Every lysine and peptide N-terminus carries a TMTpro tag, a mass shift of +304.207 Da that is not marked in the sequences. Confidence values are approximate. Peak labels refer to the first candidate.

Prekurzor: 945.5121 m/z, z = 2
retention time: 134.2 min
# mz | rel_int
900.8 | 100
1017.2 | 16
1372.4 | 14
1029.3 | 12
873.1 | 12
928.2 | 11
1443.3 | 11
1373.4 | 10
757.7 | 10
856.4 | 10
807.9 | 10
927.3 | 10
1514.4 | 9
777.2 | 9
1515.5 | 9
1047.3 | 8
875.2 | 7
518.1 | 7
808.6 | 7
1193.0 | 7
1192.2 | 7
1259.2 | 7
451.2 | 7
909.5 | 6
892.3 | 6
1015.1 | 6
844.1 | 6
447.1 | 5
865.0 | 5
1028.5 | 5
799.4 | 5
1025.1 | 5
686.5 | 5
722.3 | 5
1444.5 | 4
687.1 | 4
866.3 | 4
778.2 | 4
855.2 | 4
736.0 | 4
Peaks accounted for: 447.1 y5; 518.1 y6; 855.2 y9-H2O; 873.1 y9; 875.2 b5; 928.2 b6-H2O; 1015.1 y11; 1017.2 b7; 1259.2 b9; 1372.4 b10; 1373.4 b10 M+1; 1443.3 b11; 1444.5 b11 M+1; 1514.4 b12; 1515.5 b12 M+1
Candidate: LSELQAANQIAATNAA, favoured, 80%
Neutral mass: 1889.010 Da

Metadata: Species: Bacillus phage SPO1. Sample conditions: material: phage-infected cell lysate; extract: soluble protein after heat treatment (PISA); multiplexed conditions: buffer control, 3′3′-cGAMP 200 µM, 3′3′-cGG 200 µM; heat gradient 48–58 °C. The peptides come from proteins digested with trypsin. Setup: Orbitrap Eclipse, CID. The fragment scans are low resolution (about ±0.5 m/z).